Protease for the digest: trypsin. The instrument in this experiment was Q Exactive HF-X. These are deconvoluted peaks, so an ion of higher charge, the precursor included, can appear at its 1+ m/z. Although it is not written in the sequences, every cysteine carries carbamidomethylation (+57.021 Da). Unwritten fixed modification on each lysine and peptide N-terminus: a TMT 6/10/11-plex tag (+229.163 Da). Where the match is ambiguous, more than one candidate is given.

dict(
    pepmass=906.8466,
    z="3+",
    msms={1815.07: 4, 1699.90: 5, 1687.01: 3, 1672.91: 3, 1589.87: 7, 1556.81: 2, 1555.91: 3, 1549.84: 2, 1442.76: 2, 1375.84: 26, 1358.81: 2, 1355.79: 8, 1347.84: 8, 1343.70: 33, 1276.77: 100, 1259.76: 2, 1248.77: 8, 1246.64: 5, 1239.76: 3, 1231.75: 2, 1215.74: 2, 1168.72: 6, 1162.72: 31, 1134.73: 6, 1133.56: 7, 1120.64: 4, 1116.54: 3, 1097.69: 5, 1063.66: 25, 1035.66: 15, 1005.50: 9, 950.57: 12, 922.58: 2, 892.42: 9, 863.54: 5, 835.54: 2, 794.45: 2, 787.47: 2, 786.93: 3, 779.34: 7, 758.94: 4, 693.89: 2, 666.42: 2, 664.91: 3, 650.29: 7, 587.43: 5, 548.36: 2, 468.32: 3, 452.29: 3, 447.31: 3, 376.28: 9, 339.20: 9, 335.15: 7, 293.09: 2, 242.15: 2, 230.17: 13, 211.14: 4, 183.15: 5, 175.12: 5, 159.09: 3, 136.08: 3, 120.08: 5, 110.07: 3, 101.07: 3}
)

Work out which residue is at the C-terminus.
Arginine (R).

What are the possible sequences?
FKESLVNVPLQLIESVECR - 99%

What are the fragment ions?
y1 175.12
y2 335.15
y5 650.29
y6 779.34
y7 892.42
y8 1005.50
y9 1133.56
y10 1246.64
y11 1343.70
y12 1442.76
y13 1556.81
b3 863.54
b4 950.57
b5 1063.66
b6 1162.72
b7 1276.77
b8 1375.84
y9-NH3 1116.54
b8-NH3 1358.81
a3 835.54
a4 922.58
a5 1035.66
a6 1134.73
a7 1248.77
a8 1347.84
int(PL-CO) 183.15
int(PL) 211.14
int(LQ) 242.15
int(PLQ) 339.20
int(PLQL) 452.29
int(LQLI) 468.32
immonium Q 101.07
immonium F 120.08
whole tag 230.17

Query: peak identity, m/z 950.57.
Assignment for m/z 950.57: b4, i.e. the first 4 residues (FKES), charge 1+.

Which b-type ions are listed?
b3, b4, b5, b6, b7 and b8.

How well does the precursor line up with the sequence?
Calculation gives m/z 906.8470, hence an error of -0.4 ppm.

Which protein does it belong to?
Phosphatidylinositol-3,5-bisphosphate 3-phosphatase MTMR3 (MTMR3, Q13615), residues 64 to 82.